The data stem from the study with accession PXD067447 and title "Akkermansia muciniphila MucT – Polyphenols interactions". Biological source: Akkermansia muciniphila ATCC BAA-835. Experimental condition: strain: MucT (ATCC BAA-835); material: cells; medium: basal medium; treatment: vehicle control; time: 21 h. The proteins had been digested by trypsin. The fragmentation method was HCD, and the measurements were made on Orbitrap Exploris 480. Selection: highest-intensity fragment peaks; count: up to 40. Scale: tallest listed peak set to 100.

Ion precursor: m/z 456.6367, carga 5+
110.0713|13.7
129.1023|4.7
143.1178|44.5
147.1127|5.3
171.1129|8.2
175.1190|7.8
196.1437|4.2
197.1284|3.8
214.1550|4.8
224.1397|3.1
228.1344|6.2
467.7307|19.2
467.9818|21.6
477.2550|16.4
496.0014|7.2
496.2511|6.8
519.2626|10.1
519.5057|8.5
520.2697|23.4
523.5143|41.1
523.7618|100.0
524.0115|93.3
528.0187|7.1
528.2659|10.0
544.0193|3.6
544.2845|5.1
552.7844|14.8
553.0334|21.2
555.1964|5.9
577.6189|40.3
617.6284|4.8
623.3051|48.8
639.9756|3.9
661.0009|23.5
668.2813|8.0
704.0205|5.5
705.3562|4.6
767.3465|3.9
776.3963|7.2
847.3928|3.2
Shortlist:
#1 AVQLHGDEGRETVRPDESKR, probable, 90%
Elemental formula: C93H155N33O34 | Theoretical neutral mass: 2278.1414 Da | Error: +2.5 ppm | Protein: PpiC-type peptidyl-prolyl cis-trans isomerase (Amuc_0289, B2UMS5) | Residues: 46-65 | Species: Akkermansia muciniphila | Order not shown by the fragments: A1-V2, G6-D7, G9-K19
Peak identities:
110.0713|13.7 H immonium
129.1023|4.7 ?
143.1178|44.5 a2
147.1127|5.3 ?
171.1129|8.2 b2
175.1190|7.8 y1
196.1437|4.2 ?
197.1284|3.8 ?
214.1550|4.8 ?
224.1397|3.1 ?
228.1344|6.2 internal-VQ
467.7307|19.2 ?
467.9818|21.6 ?
477.2550|16.4 y12(3+)
496.0014|7.2 ?
496.2511|6.8 ?
519.2626|10.1 ?
519.5057|8.5 ?
520.2697|23.4 y13(3+)
523.5143|41.1 ?
523.7618|100.0 ?
524.0115|93.3 ?
528.0187|7.1 ?
528.2659|10.0 ?
544.0193|3.6 ?
544.2845|5.1 ?
552.7844|14.8 ?
553.0334|21.2 ?
555.1964|5.9 ?
577.6189|40.3 y15(3+)
617.6284|4.8 ?
623.3051|48.8 y16(3+)
639.9756|3.9 ?
661.0009|23.5 y17(3+)
668.2813|8.0 ?
704.0205|5.5 ?
705.3562|4.6 ?
767.3465|3.9 ?
776.3963|7.2 ?
847.3928|3.2 ?
Looks chimeric with: HADCQIVK, 2+, precursor 457.23. Ions: 147.1127 (y1), 555.1964 (b5), 668.2813 (b6), 705.3562 (y6), 767.3465 (b7), 776.3963 (y7)